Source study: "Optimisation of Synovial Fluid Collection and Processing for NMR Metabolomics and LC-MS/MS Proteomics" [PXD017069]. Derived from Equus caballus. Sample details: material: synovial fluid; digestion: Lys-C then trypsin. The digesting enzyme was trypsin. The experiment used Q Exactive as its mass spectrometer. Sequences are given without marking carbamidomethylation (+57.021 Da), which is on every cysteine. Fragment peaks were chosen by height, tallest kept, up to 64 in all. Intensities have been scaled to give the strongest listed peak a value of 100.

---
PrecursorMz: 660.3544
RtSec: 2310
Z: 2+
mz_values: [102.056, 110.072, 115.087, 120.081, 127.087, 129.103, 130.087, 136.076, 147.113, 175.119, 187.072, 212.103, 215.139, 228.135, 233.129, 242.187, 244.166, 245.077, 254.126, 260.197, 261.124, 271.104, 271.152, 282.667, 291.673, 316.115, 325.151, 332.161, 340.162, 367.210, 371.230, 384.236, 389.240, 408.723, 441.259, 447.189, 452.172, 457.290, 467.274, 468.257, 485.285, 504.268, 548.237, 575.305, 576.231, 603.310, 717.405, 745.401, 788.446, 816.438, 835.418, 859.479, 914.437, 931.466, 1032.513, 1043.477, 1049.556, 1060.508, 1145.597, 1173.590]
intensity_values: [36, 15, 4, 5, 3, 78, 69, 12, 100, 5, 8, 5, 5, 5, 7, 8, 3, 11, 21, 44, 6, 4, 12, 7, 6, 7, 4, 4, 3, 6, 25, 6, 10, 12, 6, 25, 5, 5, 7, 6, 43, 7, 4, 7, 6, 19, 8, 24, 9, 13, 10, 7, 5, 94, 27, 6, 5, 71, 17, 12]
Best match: NRLTPYADELK
Estimated confidence: very strong
Alternatives: none
Chemical formula: C58H94N16O19
Calculated monoisotopic mass: 1318.6881 Da
Mass error: +4.6 ppm
Intensity explained: 90%
Cleavages seen: 9 of 10
Source protein: Apolipoprotein A-IV (APOA4, F6RZ27)
Position in protein: 202-212
Protein's organism: Equus caballus
Precursor neutral mass: 1318.694 Da
Order not shown by the fragments: N1-R2
Explained peaks: 147.113 y1 | 260.197 y2 | 389.240 y3 | 504.268 y4 | 575.305 y5 | 835.418 y7 | 1049.556 y9 | 271.152 b2 | 384.236 b3 | 485.285 b4 | 291.673 b5 2+ | 745.401 b6 | 816.438 b7 | 408.723 b7 2+ | 931.466 b8 | 1060.508 b9 | 1173.590 b10 | 129.103 y1-H2O | 130.087 y1-NH3 | 242.187 y2-H2O | 371.230 y3-H2O | 254.126 b2-NH3 | 367.210 b3-NH3 | 467.274 b4-H2O | 468.257 b4-NH3 | 282.667 b5-H2O 2+ | 914.437 b8-NH3 | 1043.477 b9-NH3 | 457.290 a4 | 717.405 a6 | 788.446 a7 | 1032.513 a9 | 1145.597 a10 | 187.072 internal-AD | 215.139 internal-LT | 233.129 internal-PY-CO | 245.077 internal-DE | 261.124 internal-PY | 316.115 internal-ADE | 332.161 internal-PYA | 447.189 internal-PYAD | 576.231 internal-PYADE | 102.056 Imm-E | 136.076 Imm-Y